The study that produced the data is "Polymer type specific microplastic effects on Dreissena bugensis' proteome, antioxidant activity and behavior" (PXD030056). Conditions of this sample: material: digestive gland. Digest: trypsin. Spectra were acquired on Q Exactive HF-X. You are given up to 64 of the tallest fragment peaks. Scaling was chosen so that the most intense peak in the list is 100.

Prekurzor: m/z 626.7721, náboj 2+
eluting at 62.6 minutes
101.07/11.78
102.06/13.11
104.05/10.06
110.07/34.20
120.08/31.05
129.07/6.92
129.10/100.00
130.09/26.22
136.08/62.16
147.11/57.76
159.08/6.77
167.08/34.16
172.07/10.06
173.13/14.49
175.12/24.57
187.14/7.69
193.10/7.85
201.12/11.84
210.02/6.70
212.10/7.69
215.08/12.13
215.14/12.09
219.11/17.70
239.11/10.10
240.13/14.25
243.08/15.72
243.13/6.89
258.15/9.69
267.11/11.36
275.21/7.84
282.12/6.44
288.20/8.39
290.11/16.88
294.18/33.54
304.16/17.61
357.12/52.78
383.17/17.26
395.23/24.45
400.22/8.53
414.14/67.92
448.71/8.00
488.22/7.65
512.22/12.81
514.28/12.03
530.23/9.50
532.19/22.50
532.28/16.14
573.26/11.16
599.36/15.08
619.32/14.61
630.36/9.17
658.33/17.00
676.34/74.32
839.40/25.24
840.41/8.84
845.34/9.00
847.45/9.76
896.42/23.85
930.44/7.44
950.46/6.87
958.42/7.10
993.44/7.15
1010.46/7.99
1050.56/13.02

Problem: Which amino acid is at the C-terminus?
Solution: Lysine, symbol K.

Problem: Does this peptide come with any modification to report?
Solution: Yes. Modification entry: cyclisation to pyroglutamate on the N-terminus.

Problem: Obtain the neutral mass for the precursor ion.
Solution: 1251.530 Da, the result of (m/z minus 1.00728) times 2.

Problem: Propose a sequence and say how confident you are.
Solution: (pyro)-QMNGYGSHTFK, probability 0.99

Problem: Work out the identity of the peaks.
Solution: 147.11 = y1, 294.18 = y2, 395.23 = y3, 532.28 = y4, 619.32 = y5, 676.34 = y6, 839.40 = y7, 896.42 = y8, 448.71 = y8++, 1010.46 = y9, 243.08 = b2, 357.12 = b3, 414.14 = b4, 129.10 = y1-H2O, 130.09 = y1-NH3, 514.28 = y4-H2O, 658.33 = y6-H2O, 993.44 = y9-NH3, 215.08 = a2, 172.07 = int. NG, 239.11 = int. HT, 282.12 = int. GSH, 383.17 = int. GSHT, 101.07 = imm Q, 104.05 = imm M, 110.07 = imm H, 120.08 = imm F, 136.08 = imm Y

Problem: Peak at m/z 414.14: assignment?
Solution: Peak at m/z 414.14, assigned b4: the first 4 residues (QMNG), charge 1+.

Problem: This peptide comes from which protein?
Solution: Catalase (DPMN_042143, A0A9D4HWP6, Dreissena polymorpha), residues 208 to 218; number of other genes with the same peptide: 2.

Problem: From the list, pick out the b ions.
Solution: b2, b3 and b4.

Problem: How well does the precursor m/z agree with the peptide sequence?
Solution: Using the theoretical m/z of 626.7744, one obtains an error of -3.7 ppm.